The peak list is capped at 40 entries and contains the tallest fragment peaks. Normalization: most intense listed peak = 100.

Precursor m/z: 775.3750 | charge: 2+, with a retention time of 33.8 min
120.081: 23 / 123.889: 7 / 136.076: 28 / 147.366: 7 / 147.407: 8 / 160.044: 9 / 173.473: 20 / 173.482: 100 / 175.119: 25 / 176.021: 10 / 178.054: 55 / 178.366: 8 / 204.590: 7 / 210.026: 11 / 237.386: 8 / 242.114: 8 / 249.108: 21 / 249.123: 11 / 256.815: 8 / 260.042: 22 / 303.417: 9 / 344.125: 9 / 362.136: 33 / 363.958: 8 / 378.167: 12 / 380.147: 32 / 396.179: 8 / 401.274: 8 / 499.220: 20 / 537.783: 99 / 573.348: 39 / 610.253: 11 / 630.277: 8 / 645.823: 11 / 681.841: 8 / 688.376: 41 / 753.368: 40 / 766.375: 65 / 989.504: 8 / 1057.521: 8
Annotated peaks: [(175.119, "y_1+"), (242.114, "b_3-H2O+"), (537.783, "y_9++"), (573.348, "y_4+"), (630.277, "b_7-H2O+"), (645.823, "y_11++"), (688.376, "y_5+"), (766.375, "parent-H2O++"), (1057.521, "y_9-NH3+")]
Likeliest peptide: TSATDATVDDLRER (0.90)
Molecular formula: C61H104N20O27
Monoisotopic mass: 1548.7380 Da
Backbone bonds with an ion: 5 of 13
Protein: TPR domain protein (DVU_2070, Q72AC7)
Location: 59-72
Observed mass: 1548.735 Da
Order not shown by the fragments: T1-A3, T4-D5, A6-D9, L11-E13

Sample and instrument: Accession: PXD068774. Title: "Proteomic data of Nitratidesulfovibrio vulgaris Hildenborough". Species of origin: Nitratidesulfovibrio vulgaris str. Hildenborough. Recorded for this sample: strain: Hildenborough DSM 644; material: whole cell pellet; treatment: no sulfamethoxazole; dose: 0 µM; medium: hydrogen, acetate, sulfate; time: day 31, late stationary phase; extract: tryptic digest of crude extract. Enzyme: trypsin. Setup: Orbitrap Fusion, HCD.